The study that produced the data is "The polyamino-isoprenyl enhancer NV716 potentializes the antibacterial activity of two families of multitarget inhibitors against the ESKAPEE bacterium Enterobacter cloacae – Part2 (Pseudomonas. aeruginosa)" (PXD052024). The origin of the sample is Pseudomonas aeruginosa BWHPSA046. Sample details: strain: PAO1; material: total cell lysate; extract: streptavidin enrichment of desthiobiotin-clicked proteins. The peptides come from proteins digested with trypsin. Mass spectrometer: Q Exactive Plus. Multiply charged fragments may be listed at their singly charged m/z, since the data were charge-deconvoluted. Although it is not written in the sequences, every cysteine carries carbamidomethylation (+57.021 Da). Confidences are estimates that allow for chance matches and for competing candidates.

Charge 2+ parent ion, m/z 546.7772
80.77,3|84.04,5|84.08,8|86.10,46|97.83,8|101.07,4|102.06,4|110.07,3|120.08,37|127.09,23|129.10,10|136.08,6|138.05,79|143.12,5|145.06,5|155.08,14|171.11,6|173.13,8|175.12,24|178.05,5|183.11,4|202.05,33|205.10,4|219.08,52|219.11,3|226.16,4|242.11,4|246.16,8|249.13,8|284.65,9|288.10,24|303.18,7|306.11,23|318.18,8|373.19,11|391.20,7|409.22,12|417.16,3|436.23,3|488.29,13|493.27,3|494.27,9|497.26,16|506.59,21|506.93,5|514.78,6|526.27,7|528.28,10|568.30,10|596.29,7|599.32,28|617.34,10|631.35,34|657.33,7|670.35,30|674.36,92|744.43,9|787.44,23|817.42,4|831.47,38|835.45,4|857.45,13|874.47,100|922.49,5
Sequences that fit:
1) AM[Oxidation]SIGEAK[Carbamyl]AR, high
Calculated monoisotopic mass: 1091.5393 Da | Mass error: +0.5 ppm | Bond coverage: 7 of 9 | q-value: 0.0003 | Protein match: RNA polymerase sigma factor RpoD (rpoD, P26480) | Species: Pseudomonas aeruginosa | Observed mass: 1091.540 Da | Order not shown by the fragments: A1-M2, A7-K8
Peak annotations:
ion	m/z
immonium E-H2O	84.04
immonium L/I	86.10
immonium E	102.06
IG-CO internal	143.12
b(2)-CH4SO	155.08
IG internal	171.11
y(1)	175.12
b(2)	219.08
b(3)-CH4SO	242.11
y(2)	246.16
b(3)-H2O	288.10
b(3)	306.11
y(4)	488.29
precursor-CH4SO 2+	514.78
y(5)	617.34
y(6)-NH3	657.33
y(6)	674.36
y(7)	787.44
y(8)-NH3	857.45
y(8)	874.47